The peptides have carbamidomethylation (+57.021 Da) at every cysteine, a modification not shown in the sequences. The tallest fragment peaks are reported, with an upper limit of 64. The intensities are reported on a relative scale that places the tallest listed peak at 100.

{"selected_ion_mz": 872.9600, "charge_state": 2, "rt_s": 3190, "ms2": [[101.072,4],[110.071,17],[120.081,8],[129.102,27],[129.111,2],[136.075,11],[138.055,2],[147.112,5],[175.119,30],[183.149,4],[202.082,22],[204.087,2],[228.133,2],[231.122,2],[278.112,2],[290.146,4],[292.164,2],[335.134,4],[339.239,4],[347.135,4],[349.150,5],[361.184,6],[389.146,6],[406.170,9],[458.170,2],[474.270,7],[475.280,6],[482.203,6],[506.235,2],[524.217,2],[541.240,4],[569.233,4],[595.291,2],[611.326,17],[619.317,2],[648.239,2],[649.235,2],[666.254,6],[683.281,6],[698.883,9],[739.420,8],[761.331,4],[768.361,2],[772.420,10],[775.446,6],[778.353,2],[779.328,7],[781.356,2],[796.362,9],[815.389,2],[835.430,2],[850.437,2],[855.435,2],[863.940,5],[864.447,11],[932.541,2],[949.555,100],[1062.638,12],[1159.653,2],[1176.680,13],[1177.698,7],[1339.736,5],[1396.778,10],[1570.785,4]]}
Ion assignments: 110.071 (immonium H), 120.081 (immonium F), 136.075 (immonium Y), 175.119 (y_1), 202.082 (b_2), 228.133 (int(NI)), 278.112 (int(YN)), 290.146 (y_2), 335.134 (int(GYN)), 339.239 (int(PLK)), 349.150 (b_3), 361.184 (y_3), 389.146 (b_4-NH3), 406.170 (b_4), 474.270 (y_4), 475.280 (y_8++), 482.203 (int(NFGY)), 541.240 (a_5), 569.233 (b_5), 611.326 (y_5), 666.254 (b_6-NH3), 683.281 (b_6), 698.883 (y_12++), 739.420 (y_6), 768.361 (a_7), 772.420 (y_13++), 778.353 (b_7-H2O), 779.328 (b_7-NH3), 796.362 (b_7), 864.447 (precursor-NH3++), 932.541 (y_8-NH3), 949.555 (y_8), 1062.638 (y_9), 1159.653 (y_10-NH3), 1176.680 (y_10), 1339.736 (y_11), 1396.778 (y_12), 1570.785 (b_14)
Plausible peptides:
#1 SNFGYNIPLKHLADR: secure, 99%
Elemental formula: C79H121N23O22
Calculated mass: 1743.9057 Da
Error: -0.1 ppm
From protein: Proteasome subunit alpha type-3 (PSMA3, P25788)
Location: 101-115
Observed mass: 1743.905 Da

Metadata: This one is from Homo sapiens. Digestion: trypsin. Which fragmentation method? HCD.